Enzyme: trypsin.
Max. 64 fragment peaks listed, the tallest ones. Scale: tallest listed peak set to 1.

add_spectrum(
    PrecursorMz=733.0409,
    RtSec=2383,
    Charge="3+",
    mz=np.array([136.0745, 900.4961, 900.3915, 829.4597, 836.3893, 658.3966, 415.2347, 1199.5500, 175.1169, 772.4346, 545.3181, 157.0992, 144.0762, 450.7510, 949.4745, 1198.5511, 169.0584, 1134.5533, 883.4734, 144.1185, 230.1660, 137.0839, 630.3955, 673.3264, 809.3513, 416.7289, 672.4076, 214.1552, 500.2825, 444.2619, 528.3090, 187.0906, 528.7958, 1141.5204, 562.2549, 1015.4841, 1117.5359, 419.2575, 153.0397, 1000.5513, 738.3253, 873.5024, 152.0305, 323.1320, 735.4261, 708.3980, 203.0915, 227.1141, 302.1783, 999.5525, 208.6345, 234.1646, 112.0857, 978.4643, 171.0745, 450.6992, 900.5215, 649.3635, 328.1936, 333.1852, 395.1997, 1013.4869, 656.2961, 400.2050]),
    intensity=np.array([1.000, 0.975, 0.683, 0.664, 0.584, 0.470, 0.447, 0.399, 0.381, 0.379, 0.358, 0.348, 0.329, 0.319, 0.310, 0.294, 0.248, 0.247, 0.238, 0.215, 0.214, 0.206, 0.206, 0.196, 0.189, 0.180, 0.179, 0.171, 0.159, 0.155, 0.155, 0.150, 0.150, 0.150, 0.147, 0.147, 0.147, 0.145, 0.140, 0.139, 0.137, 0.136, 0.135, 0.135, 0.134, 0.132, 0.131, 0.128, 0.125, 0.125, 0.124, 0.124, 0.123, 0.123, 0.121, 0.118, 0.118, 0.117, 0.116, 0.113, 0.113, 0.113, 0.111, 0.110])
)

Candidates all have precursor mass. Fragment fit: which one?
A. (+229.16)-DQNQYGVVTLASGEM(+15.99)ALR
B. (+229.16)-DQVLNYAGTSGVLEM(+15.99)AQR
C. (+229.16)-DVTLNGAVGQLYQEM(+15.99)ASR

(+229.16)-DVTLNGAVGQLYQEM(+15.99)ASR, choice C.

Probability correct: 99%
Matched peaks:
* 112.09 = R-NH3 immonium
* 136.07 = Y immonium
* 175.12 = y1
* 333.19 = y3
* 444.26 = b2
* 450.70 = y7++
* 545.32 = b3
* 562.25 = y9-H2O++
* 658.40 = b4
* 673.33 = y6-CH4SO
* 772.43 = b5
* 829.46 = b6
* 836.39 = y7-CH4SO
* 883.47 = b7-NH3
* 900.39 = y7
* 900.50 = b7
* 949.47 = y8-CH4SO
* 999.55 = b8
* 1000.55 = b8 13C
* 1013.49 = y8
* 1134.55 = y10-CH4SO
* 1141.52 = y9
* 1198.55 = y10
* 1199.55 = y10 13C